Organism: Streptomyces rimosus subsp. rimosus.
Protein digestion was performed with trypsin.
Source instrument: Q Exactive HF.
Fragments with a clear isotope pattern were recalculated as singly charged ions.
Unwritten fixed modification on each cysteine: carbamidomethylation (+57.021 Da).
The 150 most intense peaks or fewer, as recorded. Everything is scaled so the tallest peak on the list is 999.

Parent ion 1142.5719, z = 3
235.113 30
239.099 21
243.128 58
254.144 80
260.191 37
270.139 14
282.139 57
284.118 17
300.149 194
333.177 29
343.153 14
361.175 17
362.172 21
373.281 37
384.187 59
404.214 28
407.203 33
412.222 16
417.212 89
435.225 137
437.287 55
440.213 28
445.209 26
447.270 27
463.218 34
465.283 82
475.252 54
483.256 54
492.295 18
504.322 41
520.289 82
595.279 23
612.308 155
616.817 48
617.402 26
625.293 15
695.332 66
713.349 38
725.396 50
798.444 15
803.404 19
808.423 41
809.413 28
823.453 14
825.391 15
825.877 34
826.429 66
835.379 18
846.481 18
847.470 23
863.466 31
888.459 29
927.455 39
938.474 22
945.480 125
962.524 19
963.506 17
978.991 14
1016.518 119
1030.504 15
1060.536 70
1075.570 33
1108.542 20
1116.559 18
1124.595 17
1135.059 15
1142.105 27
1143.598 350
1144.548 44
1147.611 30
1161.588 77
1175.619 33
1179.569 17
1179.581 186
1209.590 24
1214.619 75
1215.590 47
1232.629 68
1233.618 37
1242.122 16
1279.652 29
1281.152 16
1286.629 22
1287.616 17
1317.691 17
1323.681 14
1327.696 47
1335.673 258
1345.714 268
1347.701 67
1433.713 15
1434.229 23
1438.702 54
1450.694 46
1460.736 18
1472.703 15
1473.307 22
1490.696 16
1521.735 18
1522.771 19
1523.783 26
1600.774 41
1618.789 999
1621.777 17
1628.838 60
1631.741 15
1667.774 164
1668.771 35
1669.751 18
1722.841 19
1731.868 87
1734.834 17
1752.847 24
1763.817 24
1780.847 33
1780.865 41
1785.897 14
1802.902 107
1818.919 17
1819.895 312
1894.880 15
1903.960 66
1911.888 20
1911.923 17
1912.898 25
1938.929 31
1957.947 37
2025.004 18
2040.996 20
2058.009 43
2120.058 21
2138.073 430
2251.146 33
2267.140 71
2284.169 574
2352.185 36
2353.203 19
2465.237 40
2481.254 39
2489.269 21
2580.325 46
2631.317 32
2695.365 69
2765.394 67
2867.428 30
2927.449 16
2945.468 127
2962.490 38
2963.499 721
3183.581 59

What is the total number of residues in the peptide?
A total of 33 residues.

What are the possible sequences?
ELGYPTANVETLPHTAIPADGVYAGYLHAAGEK
ID confidence: very high, 99%

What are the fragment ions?
333.18 is y(3), 362.17 is YPT internal, 384.19 is PTAN internal, 404.21 is y(4), 407.20 is PHTA internal, 435.23 is a(4), 440.21 is PADGV internal, 445.21 is b(4)-H2O, 463.22 is b(4), 475.25 is y(5), 483.26 is PTANV internal, 520.29 is PHTAI internal, 595.28 is y(6)-NH3, 612.31 is y(6), 725.40 is y(7), 803.40 is b(15)-H2O^2+, 888.46 is y(8), 927.46 is b(9)-H2O, 945.48 is b(9), 1016.52 is y(10), 1060.54 is y(21)-H2O^2+, 1179.58 is y(11), 1335.67 is y(13), 1433.71 is y(28)^2+, 1450.69 is y(14), 1521.74 is y(15), 1522.77 is b(14), 1523.78 is b(14) 13C, 1600.77 is y(16)-H2O, 1618.79 is y(16), 1731.87 is y(17), 1802.90 is y(18), 1903.96 is y(19), 2041.00 is y(20), 2120.06 is y(21)-H2O, 2138.07 is y(21), 2251.15 is y(22), 2352.19 is y(23), 2353.20 is y(23) 13C, 2481.25 is b(24), 2580.33 is y(25), 2765.39 is y(27), 2945.47 is y(29)-H2O, 2963.50 is y(29), 3183.58 is y(31)